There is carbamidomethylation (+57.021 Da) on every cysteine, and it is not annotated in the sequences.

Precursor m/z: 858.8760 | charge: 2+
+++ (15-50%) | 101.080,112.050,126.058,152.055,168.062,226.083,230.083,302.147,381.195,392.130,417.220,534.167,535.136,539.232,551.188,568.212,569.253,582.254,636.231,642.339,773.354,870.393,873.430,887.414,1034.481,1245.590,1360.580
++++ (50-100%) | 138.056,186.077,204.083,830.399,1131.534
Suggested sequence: GGQNDNPFGGNQNNQR (very strong)
PTMs: none | Calculated mass: 1715.7360 Da | Precursor error: +0.8 ppm | Bond coverage: 8 of 15 | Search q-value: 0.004 | Protein's organism: Bacillus subtilis | Order not shown by the fragments: G1-N4, N11-N13, N14-R16
Matched peaks: 226.083 -> b3-NH3, 417.220 -> y3, 568.212 -> b6-H2O, 773.354 -> y6, 830.399 -> y7, 870.393 -> y8-NH3, 887.414 -> y8, 1034.481 -> y9, 1131.534 -> y10, 1245.590 -> y11, 1360.580 -> y12

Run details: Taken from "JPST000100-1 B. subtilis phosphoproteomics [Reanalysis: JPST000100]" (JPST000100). Taxon: Bacillus subtilis. Sample details: extract: phosphopeptide enrichment. Digestion of the proteins employed trypsin. The instrument in this experiment was TripleTOF 5600.